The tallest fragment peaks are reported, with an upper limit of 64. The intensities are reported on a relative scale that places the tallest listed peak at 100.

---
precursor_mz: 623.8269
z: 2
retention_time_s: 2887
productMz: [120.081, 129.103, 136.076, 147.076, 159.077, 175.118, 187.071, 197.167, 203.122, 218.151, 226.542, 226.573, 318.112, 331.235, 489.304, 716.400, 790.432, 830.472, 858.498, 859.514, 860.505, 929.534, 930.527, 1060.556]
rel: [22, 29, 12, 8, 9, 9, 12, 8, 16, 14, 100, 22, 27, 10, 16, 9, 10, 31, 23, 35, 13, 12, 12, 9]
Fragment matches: 129.103: y1-18; 159.077: a2; 187.071: b2; 218.151: y2; 318.112: b3; 331.235: y3; 489.304: y5; 830.472: y8; 929.534: y9
Ranking:
1) ADMVNNLGTIAK	0.99
PTMs: none; Elemental formula: C52H91N15O18S; Calculated mass: 1245.6387 Da; Error: +0.4 ppm; Intensity explained: 34%; Bond coverage: 6 of 11; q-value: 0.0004; Order not shown by the fragments: A1-D2, N5-L7, G8-T9, A11-K12

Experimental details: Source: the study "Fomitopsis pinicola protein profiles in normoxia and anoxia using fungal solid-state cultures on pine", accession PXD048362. The sample is from Fomitopsis pinicola. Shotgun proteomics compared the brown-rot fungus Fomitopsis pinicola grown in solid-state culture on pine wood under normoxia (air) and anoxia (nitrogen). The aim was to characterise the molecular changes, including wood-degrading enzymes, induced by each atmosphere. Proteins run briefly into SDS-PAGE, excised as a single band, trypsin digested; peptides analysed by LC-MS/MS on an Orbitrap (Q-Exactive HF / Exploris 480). The enzyme used for digestion was trypsin. The mass spectrometer used for acquisition was Orbitrap Exploris 480.